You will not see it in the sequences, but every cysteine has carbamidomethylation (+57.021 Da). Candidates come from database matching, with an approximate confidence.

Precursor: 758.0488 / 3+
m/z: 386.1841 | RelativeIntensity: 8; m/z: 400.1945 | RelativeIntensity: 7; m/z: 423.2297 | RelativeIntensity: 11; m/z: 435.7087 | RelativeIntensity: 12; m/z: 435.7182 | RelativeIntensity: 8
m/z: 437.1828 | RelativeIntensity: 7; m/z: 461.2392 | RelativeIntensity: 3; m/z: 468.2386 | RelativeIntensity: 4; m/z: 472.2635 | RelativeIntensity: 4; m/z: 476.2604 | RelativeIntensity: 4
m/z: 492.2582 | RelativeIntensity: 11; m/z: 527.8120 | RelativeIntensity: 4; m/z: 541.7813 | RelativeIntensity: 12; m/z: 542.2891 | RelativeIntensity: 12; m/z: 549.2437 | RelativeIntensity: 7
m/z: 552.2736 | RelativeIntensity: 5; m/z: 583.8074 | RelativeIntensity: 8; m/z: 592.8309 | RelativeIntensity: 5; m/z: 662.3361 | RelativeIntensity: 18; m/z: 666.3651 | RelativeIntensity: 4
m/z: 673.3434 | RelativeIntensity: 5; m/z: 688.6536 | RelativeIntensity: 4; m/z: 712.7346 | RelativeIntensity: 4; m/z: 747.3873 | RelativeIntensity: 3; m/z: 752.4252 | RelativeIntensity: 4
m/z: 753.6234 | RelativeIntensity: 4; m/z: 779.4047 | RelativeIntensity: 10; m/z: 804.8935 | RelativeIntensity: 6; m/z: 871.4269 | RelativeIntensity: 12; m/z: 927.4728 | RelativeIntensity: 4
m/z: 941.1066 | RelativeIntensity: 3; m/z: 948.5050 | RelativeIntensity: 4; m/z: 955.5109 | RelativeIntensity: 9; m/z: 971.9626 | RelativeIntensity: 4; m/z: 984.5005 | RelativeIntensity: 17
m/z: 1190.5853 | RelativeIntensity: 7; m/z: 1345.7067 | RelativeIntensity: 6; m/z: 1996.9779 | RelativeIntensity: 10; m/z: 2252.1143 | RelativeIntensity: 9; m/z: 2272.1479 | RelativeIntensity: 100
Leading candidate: RNDYIHALVTYFNIEFTR
Certainty: secure
Other candidates: none found
Modifications: none
Elemental formula: C105H154N28O29
Precursor error: -8.4 ppm
Backbone bonds with an ion: 11 of 17
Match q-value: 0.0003
Neutral mass: 2271.125 Da
Fragment assignments: 2272.1479 = precursor | 662.3361 = b5 | 541.7813 = b9++ | 492.2582 = b8++ | 423.2297 = y3 | 1996.9779 = b16 | 779.4047 = y6 | 435.7182 = b7++ | 583.8074 = b10-NH3++ | 386.1841 = b3 | 1190.5853 = y9 | 549.2437 = b4 | 400.1945 = b6++ | 552.2736 = y4 | 747.3873 = b12++

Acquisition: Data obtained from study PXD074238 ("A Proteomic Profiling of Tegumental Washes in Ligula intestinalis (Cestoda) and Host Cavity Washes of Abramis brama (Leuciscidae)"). The study characterises the host–parasite interface between Ligula intestinalis plerocercoids and their fish host, the common bream. Proteomes of tegumental washes from the parasite surface and of body cavity washes from infected and uninfected bream were compared, with each sample run in duplicate. The peptides result from digestion with trypsin. These spectra were measured on timsTOF Pro.